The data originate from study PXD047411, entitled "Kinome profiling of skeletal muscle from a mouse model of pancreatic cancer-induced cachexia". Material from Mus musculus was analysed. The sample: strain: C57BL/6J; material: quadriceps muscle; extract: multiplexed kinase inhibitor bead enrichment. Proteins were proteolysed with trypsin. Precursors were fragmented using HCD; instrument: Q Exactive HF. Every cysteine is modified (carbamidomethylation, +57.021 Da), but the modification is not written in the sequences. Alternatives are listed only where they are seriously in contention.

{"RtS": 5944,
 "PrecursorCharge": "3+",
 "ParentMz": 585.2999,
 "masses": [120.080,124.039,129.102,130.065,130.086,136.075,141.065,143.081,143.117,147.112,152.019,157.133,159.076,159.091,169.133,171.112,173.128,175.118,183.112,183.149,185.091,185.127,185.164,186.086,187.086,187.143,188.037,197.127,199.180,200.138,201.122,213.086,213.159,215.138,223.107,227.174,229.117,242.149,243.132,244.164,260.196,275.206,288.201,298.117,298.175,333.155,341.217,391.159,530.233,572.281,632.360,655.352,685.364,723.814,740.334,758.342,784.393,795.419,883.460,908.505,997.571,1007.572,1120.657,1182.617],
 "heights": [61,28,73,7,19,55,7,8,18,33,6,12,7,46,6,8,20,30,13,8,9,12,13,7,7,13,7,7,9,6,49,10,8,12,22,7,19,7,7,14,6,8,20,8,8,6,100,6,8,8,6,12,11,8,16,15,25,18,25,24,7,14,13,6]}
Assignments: {"y1": 147.112, "y2": 244.164, "y3": 341.217, "y3(2+)": 171.112, "y5": 655.352, "y6": 784.393, "y7": 883.460, "b2": 229.117, "b7": 758.342, "y1-H2O": 129.102, "y1-NH3": 130.086, "b7-H2O": 740.334, "a2": 201.122, "imm. W": 159.091}
Proposed sequence: EVWGTNALVEWQPPK
Probability: 0.99
Molecular formula: C82H120N20O23
Intensity explained: 42%
Cleavages seen: 8 of 14
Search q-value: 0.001
Taxon: Mus musculus
Neutral mass: 1752.878 Da
Order not fixed by the main ion series: E1-V2, W3-A7, W11-Q12
Probable second peptide in the scan: GM[+15.9949]GGAFVLVLYDEIKK/3 at m/z 585.98, with y2 275.206, y5 632.360, y6 795.419, y7 908.505, y8 1007.572, y9 1120.657